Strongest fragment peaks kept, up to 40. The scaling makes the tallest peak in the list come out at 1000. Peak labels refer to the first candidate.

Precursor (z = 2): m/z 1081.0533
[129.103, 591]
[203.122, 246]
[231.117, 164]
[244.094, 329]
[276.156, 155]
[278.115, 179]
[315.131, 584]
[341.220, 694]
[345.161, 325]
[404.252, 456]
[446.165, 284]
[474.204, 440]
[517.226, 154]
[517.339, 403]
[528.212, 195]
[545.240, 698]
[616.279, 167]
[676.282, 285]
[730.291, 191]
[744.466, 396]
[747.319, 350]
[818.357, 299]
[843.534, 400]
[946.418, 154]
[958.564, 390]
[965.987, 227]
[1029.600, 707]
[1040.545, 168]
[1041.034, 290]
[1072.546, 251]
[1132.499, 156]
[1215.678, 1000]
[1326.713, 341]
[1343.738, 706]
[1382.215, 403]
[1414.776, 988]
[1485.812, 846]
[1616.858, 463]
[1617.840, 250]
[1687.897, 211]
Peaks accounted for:
| m/z | ion |
|---|---|
| 276.156 | y2 |
| 404.252 | y3 |
| 517.339 | y4 |
| 744.466 | y6 |
| 843.534 | y7 |
| 958.564 | y8 |
| 1029.600 | y9 |
| 1215.678 | y10 |
| 1343.738 | y11 |
| 1414.776 | y12 |
| 1485.812 | y13 |
| 1616.858 | y14 |
| 1687.897 | y15 |
| 965.987 | y17++ |
| 231.117 | b2 |
| 345.161 | b3 |
| 474.204 | b4 |
| 545.240 | b5 |
| 676.282 | b6 |
| 747.319 | b7 |
| 818.357 | b8 |
| 946.418 | b9 |
| 1132.499 | b10 |
| 129.103 | y1-H2O |
| 1326.713 | y11-NH3 |
| 528.212 | b5-NH3 |
| 730.291 | b7-NH3 |
| 203.122 | a2 |
| 244.094 | internal NE |
| 315.131 | internal NEA |
| 341.220 | internal NII |
Suggested sequence: MVNEAMAAQWADVNIIKEK, probability 99%
PTMs: none
Monoisotopic mass: 2160.0707 Da
Mass error: +9.9 ppm
Intensity explained: 86%
Bonds covered: 15 of 18
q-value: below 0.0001
Source protein: DUF2193 domain-containing protein (MMP0961, Q6LYM9)
Species: Methanococcus maripaludis
Observed mass: 2160.092 Da

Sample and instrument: The study covers Nitratidesulfovibrio vulgaris str. Hildenborough and Methanococcus maripaludis S2. Recorded for this sample: material: whole cells; medium: CCMA medium, anaerobic, 37 °C; time: stationary phase. The protease here was trypsin. MS/MS on Orbitrap Exploris 480, fragmentation by HCD.